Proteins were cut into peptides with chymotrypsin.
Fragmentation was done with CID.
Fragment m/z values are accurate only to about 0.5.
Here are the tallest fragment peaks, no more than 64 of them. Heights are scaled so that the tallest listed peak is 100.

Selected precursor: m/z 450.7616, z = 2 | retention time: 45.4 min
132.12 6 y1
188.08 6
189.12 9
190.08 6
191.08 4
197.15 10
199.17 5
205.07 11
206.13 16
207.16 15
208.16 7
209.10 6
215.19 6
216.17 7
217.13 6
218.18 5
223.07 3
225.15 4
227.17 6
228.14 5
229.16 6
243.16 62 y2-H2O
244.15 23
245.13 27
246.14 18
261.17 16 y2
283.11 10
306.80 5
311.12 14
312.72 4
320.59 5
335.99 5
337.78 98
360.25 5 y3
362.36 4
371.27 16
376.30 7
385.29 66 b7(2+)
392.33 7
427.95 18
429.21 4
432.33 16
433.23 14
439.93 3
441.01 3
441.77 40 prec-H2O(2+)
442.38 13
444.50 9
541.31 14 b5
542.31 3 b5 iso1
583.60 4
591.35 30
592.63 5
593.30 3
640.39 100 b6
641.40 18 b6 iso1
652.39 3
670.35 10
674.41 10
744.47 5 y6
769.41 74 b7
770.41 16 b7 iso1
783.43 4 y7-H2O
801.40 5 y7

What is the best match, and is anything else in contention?
- VGDRIVEL (secure)

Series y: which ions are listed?
y1, y2, y3, y6 and y7.

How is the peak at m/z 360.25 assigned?
Assignment for m/z 360.25: y3, i.e. the last 3 residues (VEL), charge 1+.

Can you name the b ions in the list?
b5, b6 and b7.

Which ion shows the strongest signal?
Ion b6 is the peak at m/z 640.39: the first 6 residues (VGDRIV), charge 1+.